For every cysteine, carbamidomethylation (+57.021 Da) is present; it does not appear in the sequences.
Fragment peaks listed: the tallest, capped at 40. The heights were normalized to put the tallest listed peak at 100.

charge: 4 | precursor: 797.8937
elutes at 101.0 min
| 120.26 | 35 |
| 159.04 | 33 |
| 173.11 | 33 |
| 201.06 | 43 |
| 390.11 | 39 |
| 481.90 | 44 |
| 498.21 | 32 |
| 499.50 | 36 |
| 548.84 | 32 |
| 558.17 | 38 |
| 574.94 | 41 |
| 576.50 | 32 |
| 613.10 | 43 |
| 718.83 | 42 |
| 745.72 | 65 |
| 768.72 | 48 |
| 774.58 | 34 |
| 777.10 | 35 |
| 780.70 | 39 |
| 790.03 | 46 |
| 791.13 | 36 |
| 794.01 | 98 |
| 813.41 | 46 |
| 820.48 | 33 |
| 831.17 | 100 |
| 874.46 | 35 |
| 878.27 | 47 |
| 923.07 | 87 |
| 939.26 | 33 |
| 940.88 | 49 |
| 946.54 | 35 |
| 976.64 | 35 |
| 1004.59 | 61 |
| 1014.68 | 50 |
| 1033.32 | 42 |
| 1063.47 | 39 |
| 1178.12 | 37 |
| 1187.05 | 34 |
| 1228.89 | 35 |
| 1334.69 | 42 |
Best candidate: FGLSQAETETVSWLVEHHLLMSMTAQSR (0.90)
Modifications: none
Calculated monoisotopic mass: 3187.5431 Da
Precursor error: +0.8 ppm
Backbone bonds with an ion: 7 of 27
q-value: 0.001
Protein match: Bifunctional uridylyltransferase/uridylyl-removing enzyme (glnD, A0AAX3WG94)
Organism: Methylorubrum extorquens
Explained peaks:
- 1014.68: y27^3+
- 390.11: y3
- 1063.47: y18^2+
- 1178.12: y20^2+
- 1228.89: y21^2+
- 120.26: imm. F
- 976.64: b26^3+
- 159.04: imm. W
- 820.48: y14^2+

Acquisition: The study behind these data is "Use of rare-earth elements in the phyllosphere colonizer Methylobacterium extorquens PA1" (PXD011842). The sample was prepared from Methylorubrum extorquens PA1. The study examines how rare-earth elements such as La3+ regulate methanol dehydrogenases and other proteins in the phyllosphere bacterium Methylobacterium extorquens PA1. Proteomes of bacteria recovered from Arabidopsis thaliana leaves (in planta) were compared with those of bacteria grown on plates, and La3+-regulated proteins were identified in defined media. Sample details: strain: PA1; material: bacterial cells. Digestion enzyme: trypsin. Fragmentation by HCD; spectra measured on Orbitrap Fusion. The fragment scans are low resolution (about ±0.5 m/z).